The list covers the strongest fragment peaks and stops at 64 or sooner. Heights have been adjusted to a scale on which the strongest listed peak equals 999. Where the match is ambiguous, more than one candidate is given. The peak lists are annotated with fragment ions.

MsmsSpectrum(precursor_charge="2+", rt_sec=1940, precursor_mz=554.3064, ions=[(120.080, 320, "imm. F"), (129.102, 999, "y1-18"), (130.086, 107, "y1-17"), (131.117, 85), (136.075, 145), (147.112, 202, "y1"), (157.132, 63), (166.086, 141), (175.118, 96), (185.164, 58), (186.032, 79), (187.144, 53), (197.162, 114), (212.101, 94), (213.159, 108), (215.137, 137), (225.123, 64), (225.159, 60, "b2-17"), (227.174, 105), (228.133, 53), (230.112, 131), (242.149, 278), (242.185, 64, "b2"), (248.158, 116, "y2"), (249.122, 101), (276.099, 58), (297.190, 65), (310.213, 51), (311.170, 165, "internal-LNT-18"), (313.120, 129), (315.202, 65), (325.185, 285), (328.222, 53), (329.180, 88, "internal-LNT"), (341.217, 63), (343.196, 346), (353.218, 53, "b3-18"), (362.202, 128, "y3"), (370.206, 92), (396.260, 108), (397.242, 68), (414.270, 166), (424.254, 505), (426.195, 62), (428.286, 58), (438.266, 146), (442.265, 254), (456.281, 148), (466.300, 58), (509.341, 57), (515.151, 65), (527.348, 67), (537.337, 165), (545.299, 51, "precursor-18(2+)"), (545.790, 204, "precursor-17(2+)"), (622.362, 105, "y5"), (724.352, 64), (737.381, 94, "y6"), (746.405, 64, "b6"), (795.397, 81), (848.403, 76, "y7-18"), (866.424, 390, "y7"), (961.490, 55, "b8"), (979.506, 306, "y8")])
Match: KLEDFLNTK
Match confidence: confident
Mods: none | Molecular formula: C50H82N12O16 | Calculated monoisotopic mass: 1106.5972 Da | Backbone bonds with an ion: 7 of 8 | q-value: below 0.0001 | Protein match: UBR-type domain-containing protein (CELE_T22C1.1, Q22662) | Organism: Caenorhabditis elegans | Measured neutral mass: 1106.598 Da | Residues whose order the peaks leave open: F5-L6

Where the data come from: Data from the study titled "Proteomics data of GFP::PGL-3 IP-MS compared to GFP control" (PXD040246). Sample origin: Caenorhabditis elegans. Sample conditions: material: embryos; treatment: heat stress (26 °C); extract: GFP-Trap immunoprecipitation. Protease used: trypsin. Note that the data were acquired on Orbitrap Exploris 480 with HCD fragmentation.